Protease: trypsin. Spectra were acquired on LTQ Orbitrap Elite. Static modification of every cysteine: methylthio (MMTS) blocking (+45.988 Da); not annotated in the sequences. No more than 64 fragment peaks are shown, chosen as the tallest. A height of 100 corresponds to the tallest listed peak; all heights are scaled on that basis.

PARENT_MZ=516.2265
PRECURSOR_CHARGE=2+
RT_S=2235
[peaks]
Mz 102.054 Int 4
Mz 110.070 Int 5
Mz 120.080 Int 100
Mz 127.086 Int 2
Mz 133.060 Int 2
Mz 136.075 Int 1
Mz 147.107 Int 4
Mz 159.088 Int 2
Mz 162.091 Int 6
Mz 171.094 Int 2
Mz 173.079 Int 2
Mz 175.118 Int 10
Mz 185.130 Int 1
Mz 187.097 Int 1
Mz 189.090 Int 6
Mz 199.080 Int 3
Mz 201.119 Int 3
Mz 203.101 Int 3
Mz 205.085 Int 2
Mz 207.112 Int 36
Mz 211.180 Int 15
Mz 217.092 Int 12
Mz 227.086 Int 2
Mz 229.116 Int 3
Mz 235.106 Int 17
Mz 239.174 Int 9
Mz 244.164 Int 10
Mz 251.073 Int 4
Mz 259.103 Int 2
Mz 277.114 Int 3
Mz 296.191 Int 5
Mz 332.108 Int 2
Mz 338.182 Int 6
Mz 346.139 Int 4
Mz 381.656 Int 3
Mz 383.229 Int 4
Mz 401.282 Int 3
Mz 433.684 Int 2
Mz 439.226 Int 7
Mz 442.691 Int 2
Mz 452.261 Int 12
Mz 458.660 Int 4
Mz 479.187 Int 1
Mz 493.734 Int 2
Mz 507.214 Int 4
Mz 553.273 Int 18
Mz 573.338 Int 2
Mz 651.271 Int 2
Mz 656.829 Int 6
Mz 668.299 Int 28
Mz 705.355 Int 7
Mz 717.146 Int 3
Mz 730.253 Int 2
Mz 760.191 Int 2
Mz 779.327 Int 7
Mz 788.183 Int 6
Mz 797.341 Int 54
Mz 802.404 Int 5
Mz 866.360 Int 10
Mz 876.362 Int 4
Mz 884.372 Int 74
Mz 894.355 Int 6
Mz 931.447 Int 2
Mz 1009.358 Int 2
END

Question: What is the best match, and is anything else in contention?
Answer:
- FSEDNTYR (99%)

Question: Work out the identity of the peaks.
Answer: imm. E at 102.054; imm. F at 120.080; imm. Y at 136.075; y1 at 175.118; a2 at 207.112; b2 at 235.106; int. SED at 332.108; y2 at 338.182; b3-H2O at 346.139; y7-H2O^2+ at 433.684; y3 at 439.226; y7^2+ at 442.691; p-H2O^2+ at 507.214; y4 at 553.273; y5-NH3 at 651.271; y5 at 668.299; y6-H2O at 779.327; y6 at 797.341; y7-H2O at 866.360; y7 at 884.372